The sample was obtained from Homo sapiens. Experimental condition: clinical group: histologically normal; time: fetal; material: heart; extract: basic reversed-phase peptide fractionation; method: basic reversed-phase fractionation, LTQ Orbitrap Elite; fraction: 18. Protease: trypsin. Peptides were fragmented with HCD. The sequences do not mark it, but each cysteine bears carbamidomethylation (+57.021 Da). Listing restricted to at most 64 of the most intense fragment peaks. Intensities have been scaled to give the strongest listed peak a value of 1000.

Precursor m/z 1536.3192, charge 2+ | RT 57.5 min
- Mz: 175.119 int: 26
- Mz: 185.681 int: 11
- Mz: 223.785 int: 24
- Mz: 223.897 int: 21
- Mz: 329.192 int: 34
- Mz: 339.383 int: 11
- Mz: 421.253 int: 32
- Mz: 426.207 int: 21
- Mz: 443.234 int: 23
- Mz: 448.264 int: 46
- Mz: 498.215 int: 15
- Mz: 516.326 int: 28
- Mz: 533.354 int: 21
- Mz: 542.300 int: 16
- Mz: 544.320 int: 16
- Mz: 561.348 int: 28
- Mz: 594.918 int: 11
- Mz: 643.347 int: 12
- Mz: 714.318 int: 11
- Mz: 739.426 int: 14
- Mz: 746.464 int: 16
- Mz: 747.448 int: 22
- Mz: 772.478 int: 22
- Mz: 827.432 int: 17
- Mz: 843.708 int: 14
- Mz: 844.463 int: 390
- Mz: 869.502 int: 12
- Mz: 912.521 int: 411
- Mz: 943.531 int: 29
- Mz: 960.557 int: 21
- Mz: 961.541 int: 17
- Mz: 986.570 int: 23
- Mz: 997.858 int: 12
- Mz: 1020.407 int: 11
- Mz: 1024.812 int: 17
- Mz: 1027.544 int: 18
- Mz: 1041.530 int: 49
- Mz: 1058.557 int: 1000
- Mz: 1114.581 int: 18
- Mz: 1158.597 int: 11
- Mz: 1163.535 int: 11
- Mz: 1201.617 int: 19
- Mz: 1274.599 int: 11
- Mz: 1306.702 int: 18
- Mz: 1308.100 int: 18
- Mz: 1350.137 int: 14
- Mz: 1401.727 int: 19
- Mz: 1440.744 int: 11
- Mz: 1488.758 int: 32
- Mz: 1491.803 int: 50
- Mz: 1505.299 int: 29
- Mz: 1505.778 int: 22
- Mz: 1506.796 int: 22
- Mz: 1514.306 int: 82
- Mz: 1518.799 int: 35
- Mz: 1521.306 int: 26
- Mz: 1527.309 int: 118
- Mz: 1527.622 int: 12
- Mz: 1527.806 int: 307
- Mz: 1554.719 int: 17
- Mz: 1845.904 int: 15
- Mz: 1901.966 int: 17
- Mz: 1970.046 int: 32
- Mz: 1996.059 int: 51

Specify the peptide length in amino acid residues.
Residues: 29.

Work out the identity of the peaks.
y1 175.119; y3 329.192; y4 443.234; y5 542.300; y6 643.347; y9 912.521; y10 1027.544; y11 1114.581; y12 1201.617; y14 1401.727; y15 1488.758; b3 448.264; b4 561.348; b7 844.463; b8 943.531; b9 1058.557; b22++ 1158.597; y4-NH3 426.207; y20-H2O 1996.059; b4-NH3 544.320; b7-NH3 827.432; b9-NH3 1041.530; b28-NH3++ 1440.744; a4 533.354; prec-H2O++ 1527.309; prec-NH3++ 1527.806; internal-PADVD 498.215

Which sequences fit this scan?
KYRIPADVDPLTITSSLSSDGVLTVNGPR
Confidence: secure, 99%

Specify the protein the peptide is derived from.
Alpha-crystallin B chain (CRYAB, P02511), residues 121 to 149.

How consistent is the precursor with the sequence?
Expected m/z 1536.3222; deviation -2.0 ppm.

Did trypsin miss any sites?
Uncut after K1 and R3; total 2.